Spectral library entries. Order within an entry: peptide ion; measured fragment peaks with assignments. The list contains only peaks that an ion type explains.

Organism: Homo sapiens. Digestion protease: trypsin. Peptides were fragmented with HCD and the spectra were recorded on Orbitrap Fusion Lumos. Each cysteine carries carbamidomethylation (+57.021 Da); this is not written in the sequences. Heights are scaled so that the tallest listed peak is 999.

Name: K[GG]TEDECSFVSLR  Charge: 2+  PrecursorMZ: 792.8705
175.119	226	y1
288.202	124	y2
344.193	154	b2
375.236	490	y3
474.307	214	y4
621.369	149	y5
708.404	220	y6
783.863	285	p-H2O^2
784.366	412	p-NH3^2
868.427	307	y7
997.474	399	y8
1112.499	589	y9
1223.538	182	y10-H2O
1241.538	999	y10
1342.605	744	y11
Probability: 99%

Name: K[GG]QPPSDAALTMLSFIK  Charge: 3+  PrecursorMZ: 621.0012
187.070	61	internal-DA
205.099	73	internal-TM-CO
233.097	64	internal-TM
235.109	74	internal-SF
260.197	116	y2
348.190	85	internal-LSF
371.203	305	b2
397.173	252	internal-PPSD
407.263	125	y3
419.707	163	b7^2
455.227	150	b8^2
467.779	79	y8-H2O^2
468.208	168	internal-PPSDA
494.297	314	y4
511.771	66	b9^2
539.246	139	internal-PPSDAA
562.286	109	b10^2
607.382	370	y5
652.338	140	b5
736.895	151	y14-H2O^2
738.421	534	y6
745.901	206	y14^2
767.368	284	b6
838.405	483	b7
839.466	999	y7
892.420	147	b8-NH3
909.444	845	b8
934.546	106	y8-H2O
952.550	408	y8
1022.530	161	b9
1023.582	80	y9
Probability: 99%

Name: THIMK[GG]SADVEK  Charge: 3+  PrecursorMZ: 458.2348
129.102	573	y1-H2O
130.086	262	y1-NH3
147.112	286	y1
239.113	999	b2
258.145	390	y2-H2O
274.104	200	internal-SAD
276.155	332	y2
352.198	736	b3
375.225	276	y3
483.244	215	b4
490.250	328	y4
561.289	495	y5
648.318	771	y6
Probability: 99%

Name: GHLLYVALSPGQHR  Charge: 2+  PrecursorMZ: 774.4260
195.087	756	b2
308.172	965	b3
421.257	414	b4
584.320	299	b5
681.348	686	y6
683.380	411	b6
794.424	298	y7
865.467	915	y8
964.531	730	y9
1127.594	999	y10
1240.671	516	y11
Probability: 99%